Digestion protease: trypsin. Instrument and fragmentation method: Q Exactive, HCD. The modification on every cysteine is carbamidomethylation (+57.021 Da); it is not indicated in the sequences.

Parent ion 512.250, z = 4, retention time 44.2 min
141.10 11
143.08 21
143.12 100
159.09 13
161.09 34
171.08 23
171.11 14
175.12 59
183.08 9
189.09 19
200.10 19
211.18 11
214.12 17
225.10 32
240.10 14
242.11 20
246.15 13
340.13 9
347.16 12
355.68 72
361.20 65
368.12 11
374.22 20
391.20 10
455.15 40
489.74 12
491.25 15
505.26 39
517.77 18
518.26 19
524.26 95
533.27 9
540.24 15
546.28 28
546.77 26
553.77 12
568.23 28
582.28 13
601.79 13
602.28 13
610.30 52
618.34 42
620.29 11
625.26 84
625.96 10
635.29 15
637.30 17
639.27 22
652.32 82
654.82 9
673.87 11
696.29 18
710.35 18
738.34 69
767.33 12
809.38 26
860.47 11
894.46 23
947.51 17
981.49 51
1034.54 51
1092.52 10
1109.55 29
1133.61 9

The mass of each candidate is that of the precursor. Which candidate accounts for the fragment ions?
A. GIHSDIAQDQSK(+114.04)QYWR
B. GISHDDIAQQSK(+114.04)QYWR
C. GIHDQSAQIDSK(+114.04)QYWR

It is B, GISHDDIAQQSK(+114.04)QYWR. b and y ions that find a matching peak: 10 for A, 14 for B and 9 for C.

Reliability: 0.99
Peak assignments: 143.12 (a2), 159.09 (imm W), 171.11 (b2), 175.12 (y1), 200.10 (int. AQ), 225.10 (int. SH), 340.13 (int. SHD), 361.20 (y2), 368.12 (int. HDD), 455.15 (int. SHDD), 491.25 (y6 2+), 524.26 (y3), 546.28 (y7-H2O 2+), 546.77 (y7-NH3 2+), 610.30 (y8-H2O 2+), 625.26 (b6), 625.96 (y14 3+), 635.29 (y4-NH3), 652.32 (y4), 654.82 (y9 2+), 710.35 (a7), 738.34 (b7), 809.38 (b8), 894.46 (y5), 981.49 (y6), 1092.52 (y7-NH3), 1109.55 (y7)